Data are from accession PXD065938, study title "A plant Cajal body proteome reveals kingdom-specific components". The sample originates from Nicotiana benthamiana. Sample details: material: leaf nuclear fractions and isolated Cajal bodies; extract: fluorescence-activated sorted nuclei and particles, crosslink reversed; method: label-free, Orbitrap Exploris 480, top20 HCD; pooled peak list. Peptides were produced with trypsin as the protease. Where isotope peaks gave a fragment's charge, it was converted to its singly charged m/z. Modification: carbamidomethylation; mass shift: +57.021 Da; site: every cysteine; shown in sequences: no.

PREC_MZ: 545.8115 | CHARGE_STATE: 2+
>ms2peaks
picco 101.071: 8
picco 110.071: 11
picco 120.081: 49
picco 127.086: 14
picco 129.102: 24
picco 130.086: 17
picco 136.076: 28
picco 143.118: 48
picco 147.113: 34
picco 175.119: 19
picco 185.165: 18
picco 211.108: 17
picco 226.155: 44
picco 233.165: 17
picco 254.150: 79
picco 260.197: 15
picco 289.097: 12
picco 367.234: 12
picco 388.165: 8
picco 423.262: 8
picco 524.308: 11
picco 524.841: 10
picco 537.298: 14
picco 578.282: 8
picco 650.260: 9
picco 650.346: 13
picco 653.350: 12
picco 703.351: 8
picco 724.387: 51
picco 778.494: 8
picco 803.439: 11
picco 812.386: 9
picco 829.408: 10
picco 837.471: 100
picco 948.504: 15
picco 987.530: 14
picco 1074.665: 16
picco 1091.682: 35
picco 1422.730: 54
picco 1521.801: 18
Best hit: [Delta:H(2)C(2)]-VQLAETYLK
Probability correct: 90%
Mass error: +1.3 ppm | Share of listed intensity explained: 54% | Cleavages seen: 7 of 8 | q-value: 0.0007 | Precursor neutral mass: 1089.608 Da
Identified fragments: Imm-Q (101.071), y1-H2O (129.102), y1-NH3 (130.086), Imm-Y (136.076), y1 (147.113), a2 (226.155), b2 (254.150), y2 (260.197), b3 (367.234), y3 (423.262), y4 (524.308), parent-NH3++ (537.298), b6-H2O (650.346), y5 (653.350), y6 (724.387), y7 (837.471), y8-NH3 (948.504)